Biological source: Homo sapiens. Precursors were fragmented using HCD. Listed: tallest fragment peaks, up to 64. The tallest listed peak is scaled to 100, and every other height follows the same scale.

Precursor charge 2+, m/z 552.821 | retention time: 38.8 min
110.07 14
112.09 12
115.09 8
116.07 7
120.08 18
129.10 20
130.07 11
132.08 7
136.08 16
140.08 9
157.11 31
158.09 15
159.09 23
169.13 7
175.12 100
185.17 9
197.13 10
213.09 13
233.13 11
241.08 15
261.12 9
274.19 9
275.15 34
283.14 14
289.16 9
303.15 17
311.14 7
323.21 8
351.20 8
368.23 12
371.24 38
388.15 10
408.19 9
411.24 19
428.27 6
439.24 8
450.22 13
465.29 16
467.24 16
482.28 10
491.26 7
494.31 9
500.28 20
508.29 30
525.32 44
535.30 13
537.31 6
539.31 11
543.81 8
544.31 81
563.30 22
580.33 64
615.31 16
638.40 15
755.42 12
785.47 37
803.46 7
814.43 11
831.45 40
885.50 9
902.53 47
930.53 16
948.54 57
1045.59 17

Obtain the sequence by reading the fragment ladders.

A precursor at m/z 552.821 with charge 2+ means a neutral mass of 1103.627 Da.

y ions read from the C-terminal end; the starting point is water plus a proton (19.018):
y1 175.12: +156.10 = R
y2 274.19: +99.07 = V
y4 428.27: +154.08 = a gap consistent with G + P
y5 525.32: +97.05 = P
y6 638.40: +113.08 = L/I
y7 785.47: +147.07 = F
y8 948.54: +163.07 = Y
Subtract the last y ion from the whole peptide (MH+): 156.09 = R

b series, N-terminal end first, starting from the mass of a proton (1.007):
b? 467.24: +466.23 = an open gap
b? 580.33: +113.09 = L/I
b? 831.45: +251.12 = a gap consistent with H + N
b? 930.53: +99.08 = V
From the last b ion up to MH+ less water: 156.09 = R

Result: RYFLP[gap 154.08]VR, incomplete where a mass is shown. L stands for leucine or isoleucine, which have the same mass.

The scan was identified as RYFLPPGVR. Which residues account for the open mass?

Gap 154.08 -> PG (154.074)
Peptide mass: 1103.624 Da (calculated).

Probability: 0.99
Assignments:
- 175.12: y1
- 544.31: prec-NH3^2
- 580.33: b4
- 948.54: y8
- 902.53: a8
- 525.32: y5
- 831.45: b7
- 785.47: y7
- 157.11: y1-H2O
- 508.29: y5-NH3
- 563.30: b4-NH3
- 411.24: y4-NH3
- 120.08: immonium F
- 303.15: b2-NH3
- 930.53: b8
- 467.24: b3
- 136.08: immonium Y
- 638.40: y6
- 158.09: y1-NH3
- 283.14: int YF-CO
- 450.22: b3-NH3
- 112.09: immonium R-NH3
- 814.43: b7-NH3
- 274.19: y2
- 543.81: prec-H2O^2
- 351.20: int PPGV
- 311.14: int YF
- 803.46: a7
- 428.27: y4